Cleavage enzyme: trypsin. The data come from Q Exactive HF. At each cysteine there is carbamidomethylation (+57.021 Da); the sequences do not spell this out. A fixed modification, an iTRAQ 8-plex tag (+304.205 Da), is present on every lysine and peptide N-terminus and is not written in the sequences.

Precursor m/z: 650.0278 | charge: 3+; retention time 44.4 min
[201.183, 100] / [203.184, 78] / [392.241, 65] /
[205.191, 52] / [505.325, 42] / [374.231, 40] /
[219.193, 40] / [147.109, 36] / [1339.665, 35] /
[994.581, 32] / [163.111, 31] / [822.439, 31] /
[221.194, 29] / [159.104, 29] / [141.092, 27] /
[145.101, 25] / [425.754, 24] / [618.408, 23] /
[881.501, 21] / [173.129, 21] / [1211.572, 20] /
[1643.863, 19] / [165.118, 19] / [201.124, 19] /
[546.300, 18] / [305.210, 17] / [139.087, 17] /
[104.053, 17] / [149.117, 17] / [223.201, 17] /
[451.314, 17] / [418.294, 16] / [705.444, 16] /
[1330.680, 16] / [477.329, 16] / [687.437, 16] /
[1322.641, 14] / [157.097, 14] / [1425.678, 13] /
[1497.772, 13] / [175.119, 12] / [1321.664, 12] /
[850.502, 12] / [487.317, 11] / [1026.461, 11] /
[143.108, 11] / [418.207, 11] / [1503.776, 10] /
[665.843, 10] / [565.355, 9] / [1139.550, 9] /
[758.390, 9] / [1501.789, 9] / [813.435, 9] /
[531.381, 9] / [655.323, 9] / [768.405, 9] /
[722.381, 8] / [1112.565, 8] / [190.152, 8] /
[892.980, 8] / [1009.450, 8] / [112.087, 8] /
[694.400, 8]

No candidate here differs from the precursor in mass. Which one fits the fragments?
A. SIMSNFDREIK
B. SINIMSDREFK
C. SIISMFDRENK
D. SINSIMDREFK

C, sequence SIISMFDRENK.

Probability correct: 99%
Assigned peaks: 104.053 -> M immonium | 112.087 -> R-NH3 immonium | 305.210 -> whole tag | 392.241 -> b1 | 425.754 -> y4++ | 451.314 -> y1 | 477.329 -> a2 | 487.317 -> b2-H2O | 505.325 -> b2 | 565.355 -> y2 | 618.408 -> b3 | 665.843 -> y8++ | 687.437 -> b4-H2O | 694.400 -> y3 | 705.444 -> b4 | 722.381 -> y9++ | 850.502 -> y4 | 1330.680 -> y8 | 1497.772 -> b10